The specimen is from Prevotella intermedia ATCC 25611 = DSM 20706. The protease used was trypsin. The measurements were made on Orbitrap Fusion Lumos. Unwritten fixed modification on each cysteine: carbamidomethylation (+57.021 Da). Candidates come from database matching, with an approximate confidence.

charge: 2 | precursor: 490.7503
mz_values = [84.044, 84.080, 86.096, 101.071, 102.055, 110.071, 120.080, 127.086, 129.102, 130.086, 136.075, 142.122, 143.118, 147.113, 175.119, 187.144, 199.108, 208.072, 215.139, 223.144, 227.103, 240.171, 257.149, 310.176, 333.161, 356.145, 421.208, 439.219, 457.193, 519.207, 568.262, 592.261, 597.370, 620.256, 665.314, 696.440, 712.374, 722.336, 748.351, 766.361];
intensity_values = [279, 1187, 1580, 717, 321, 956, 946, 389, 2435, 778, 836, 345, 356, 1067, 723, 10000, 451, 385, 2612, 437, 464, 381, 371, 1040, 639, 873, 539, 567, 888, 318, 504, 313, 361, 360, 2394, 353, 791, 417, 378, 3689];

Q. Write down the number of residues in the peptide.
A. The peptide is 8 residues long.

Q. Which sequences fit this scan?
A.
#1 TITPEEYK (99%)

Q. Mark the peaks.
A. 84.044 (immonium E-H2O); 84.080 (immonium K-NH3); 86.096 (immonium L/I); 102.055 (immonium E); 129.102 (y1-H2O); 130.086 (y1-NH3); 136.075 (immonium Y); 147.113 (y1); 187.144 (a2); 199.108 (internal-TP); 215.139 (b2); 227.103 (internal-PE); 310.176 (y2); 333.161 (y5++); 356.145 (internal-PEE); 421.208 (y3-H2O); 439.219 (y3); 457.193 (internal-TPEE); 519.207 (internal-PEEY); 568.262 (y4); 665.314 (y5); 748.351 (y6-H2O); 766.361 (y6)

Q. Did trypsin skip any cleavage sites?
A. Missed cleavages: none.

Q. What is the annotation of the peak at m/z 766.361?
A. m/z: 766.361 | Ion: y6 | Description: the last 6 residues (TPEEYK), charge 1+

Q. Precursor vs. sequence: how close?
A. m/z (calc) = 490.7504; error = -0.2 ppm.

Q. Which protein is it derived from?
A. Phosphohexomutase (D2S45_11330, A0A3R7WGF9), residues 138 to 145 (shared; other genes: 1).